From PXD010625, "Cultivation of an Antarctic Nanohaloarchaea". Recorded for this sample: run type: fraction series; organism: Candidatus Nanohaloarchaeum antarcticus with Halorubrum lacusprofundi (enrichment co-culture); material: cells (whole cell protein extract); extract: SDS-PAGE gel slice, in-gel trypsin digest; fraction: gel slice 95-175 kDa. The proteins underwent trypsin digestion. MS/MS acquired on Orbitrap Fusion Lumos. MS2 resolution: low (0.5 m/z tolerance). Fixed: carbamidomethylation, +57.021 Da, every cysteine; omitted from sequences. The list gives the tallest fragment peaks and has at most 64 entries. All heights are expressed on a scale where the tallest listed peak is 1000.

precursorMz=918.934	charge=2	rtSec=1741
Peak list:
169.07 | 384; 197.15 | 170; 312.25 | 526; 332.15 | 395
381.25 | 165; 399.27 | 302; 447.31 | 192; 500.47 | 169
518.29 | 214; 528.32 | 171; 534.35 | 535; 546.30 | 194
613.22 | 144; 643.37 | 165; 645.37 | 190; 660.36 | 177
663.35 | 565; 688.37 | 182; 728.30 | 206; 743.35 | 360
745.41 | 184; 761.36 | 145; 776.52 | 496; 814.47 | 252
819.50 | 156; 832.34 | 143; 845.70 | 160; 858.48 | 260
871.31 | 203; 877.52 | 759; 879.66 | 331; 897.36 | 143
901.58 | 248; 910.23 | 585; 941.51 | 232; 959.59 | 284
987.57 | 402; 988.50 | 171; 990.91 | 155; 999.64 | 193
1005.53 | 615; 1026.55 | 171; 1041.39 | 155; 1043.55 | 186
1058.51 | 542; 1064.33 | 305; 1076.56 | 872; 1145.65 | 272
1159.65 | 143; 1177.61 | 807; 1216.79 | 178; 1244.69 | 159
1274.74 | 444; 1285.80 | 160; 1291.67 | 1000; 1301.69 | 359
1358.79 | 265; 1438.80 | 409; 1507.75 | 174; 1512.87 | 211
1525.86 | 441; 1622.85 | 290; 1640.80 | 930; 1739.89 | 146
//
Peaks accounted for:
m/z 169.07: a(2)
m/z 197.15: b(2)
m/z 312.25: b(3)
m/z 332.15: y(3)
m/z 381.25: b(4)-H2O
m/z 399.27: b(4)
m/z 447.31: y(4)
m/z 518.29: a(5)
m/z 528.32: b(5)-H2O
m/z 534.35: y(5)
m/z 546.30: b(5)
m/z 643.37: b(6)-NH3
m/z 645.37: y(6)-H2O
m/z 660.36: b(6)
m/z 663.35: y(6)
m/z 743.35: b(7)-H2O
m/z 761.36: b(7)
m/z 776.52: y(7)
m/z 814.47: b(8)-H2O
m/z 832.34: b(8)
m/z 877.52: y(8)
m/z 910.23: precursor-H2O 2+
m/z 1005.53: y(9)
m/z 1043.55: b(10)-H2O
m/z 1076.56: y(10)
m/z 1159.65: y(11)-H2O
m/z 1177.61: y(11)
m/z 1291.67: y(12)
m/z 1438.80: y(13)
m/z 1507.75: y(14)-H2O
m/z 1525.86: y(14)
m/z 1622.85: y(15)-H2O
m/z 1640.80: y(15)
m/z 1739.89: y(16)
Best candidate: PVDSFNTAQTLESDGQK
ID confidence: almost certain
Other possibilities: -
Backbone bonds with an ion: 14 of 16; Termini: one end was not made by the enzyme